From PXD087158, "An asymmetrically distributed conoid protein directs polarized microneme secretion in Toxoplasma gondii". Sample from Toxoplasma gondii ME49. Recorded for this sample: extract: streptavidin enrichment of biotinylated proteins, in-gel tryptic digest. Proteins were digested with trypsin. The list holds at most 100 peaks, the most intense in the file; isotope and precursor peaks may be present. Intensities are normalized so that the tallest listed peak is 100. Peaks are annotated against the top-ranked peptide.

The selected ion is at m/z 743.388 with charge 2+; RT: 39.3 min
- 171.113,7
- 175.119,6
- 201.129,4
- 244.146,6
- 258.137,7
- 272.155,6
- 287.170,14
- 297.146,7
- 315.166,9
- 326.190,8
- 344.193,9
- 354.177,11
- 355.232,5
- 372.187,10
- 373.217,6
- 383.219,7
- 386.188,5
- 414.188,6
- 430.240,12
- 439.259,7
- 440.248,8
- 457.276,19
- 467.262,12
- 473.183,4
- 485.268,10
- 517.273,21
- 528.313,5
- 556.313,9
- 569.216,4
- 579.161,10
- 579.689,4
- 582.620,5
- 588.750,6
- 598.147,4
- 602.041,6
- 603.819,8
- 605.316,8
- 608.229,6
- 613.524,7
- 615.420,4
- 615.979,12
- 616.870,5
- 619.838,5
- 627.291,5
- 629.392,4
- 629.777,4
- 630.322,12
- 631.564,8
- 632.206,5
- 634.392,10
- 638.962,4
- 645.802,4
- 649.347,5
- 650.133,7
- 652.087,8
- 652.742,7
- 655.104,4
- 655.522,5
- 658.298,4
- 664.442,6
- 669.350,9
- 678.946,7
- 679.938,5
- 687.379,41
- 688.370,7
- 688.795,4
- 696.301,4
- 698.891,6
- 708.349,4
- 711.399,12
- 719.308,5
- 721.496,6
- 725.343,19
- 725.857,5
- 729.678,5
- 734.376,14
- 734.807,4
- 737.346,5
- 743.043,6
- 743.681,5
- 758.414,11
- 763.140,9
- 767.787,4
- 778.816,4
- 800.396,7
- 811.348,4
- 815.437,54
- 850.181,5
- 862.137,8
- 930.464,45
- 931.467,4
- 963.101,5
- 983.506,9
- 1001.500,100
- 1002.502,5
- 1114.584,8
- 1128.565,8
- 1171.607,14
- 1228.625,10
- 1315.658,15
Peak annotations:
175.119 → y1+ +R
373.217 → y3+ +PT
430.240 → y4+ +G
517.273 → y5+ +S
687.379 → y7+ +GL
758.414 → y8+ +A
815.437 → y9+ +G
930.464 → y10+ +D
1001.500 → y11+ +A
1114.584 → y12+ +I
1171.607 → y13+ +G
1228.625 → y14+ +G
1315.658 → y15+ +S
171.113 → b2+ +GL
315.166 → b4+ +SG
372.187 → b5+ +G
485.268 → b6+ +I
556.313 → b7+ +A
354.177 → b5-H2O+
467.262 → b6-H2O+
287.170 → a4+
344.193 → a5+
457.276 → a6+
528.313 → a7+
734.376 → precursor-H2O++
931.467 → y10+ isotope
1002.502 → y11+ isotope
Best match: GLSGGIADGAGLSGPTR [confident]
Chemical formula: C61H104N20O23; Calculated monoisotopic mass: 1484.7583 Da; Protein: Uncharacterized protein (TGME49_228150, S8F1C5); Protein positions: 1518-1534; Protein's organism: Toxoplasma gondii; Measured neutral mass: 1484.761 Da